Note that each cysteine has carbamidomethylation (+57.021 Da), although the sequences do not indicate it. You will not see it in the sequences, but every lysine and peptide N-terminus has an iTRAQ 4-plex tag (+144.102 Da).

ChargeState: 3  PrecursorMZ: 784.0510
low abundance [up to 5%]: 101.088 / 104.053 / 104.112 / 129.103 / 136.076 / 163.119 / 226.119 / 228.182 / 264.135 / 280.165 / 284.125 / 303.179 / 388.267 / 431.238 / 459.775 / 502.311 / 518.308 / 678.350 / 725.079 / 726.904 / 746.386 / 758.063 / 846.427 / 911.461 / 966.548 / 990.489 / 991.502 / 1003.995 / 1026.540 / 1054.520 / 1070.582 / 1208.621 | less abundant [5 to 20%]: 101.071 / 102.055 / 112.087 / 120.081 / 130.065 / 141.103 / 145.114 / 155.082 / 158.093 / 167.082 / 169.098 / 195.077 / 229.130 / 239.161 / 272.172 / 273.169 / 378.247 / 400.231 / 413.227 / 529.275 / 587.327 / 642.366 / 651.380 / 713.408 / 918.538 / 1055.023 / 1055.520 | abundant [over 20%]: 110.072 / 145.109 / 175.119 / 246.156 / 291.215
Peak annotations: 175.119 y1, 246.156 y2, 529.275 y5, 273.169 b1, 431.238 b3, 587.327 b5, 846.427 b7, 678.350 b11++, 158.093 y1-NH3, 229.130 y2-NH3, 911.461 y16-H3PO4++, 990.489 y18-H3PO4++, 413.227 b3-H2O, 1054.520 b9-NH3, 1003.995 b17-H3PO4++, 141.103 int. PA-CO, 169.098 int. PA, 226.119 int. QP, 284.125 int. PAD, 101.071 immonium Q, 104.053 immonium M, 112.087 immonium R-NH3, 145.109 whole tag
Assignment: QGTVGMQPQQRWS(ph)IPADAR 99%
Chemical formula: C94[13C]3H157N31[15N]O32PS
Error: +6.0 ppm
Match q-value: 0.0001
Source protein: GTP-binding protein GEM (Gem, P55041)
Residues: 10-28
Organism: Mus musculus
Observed mass: 2349.131 Da

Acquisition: In terms of species, the sample is from Mus musculus. Sample details: material: primary astrocytes; extract: singly phosphorylated peptides; fraction: 2. Proteins were digested with trypsin. The mass spectrometer was Q Exactive.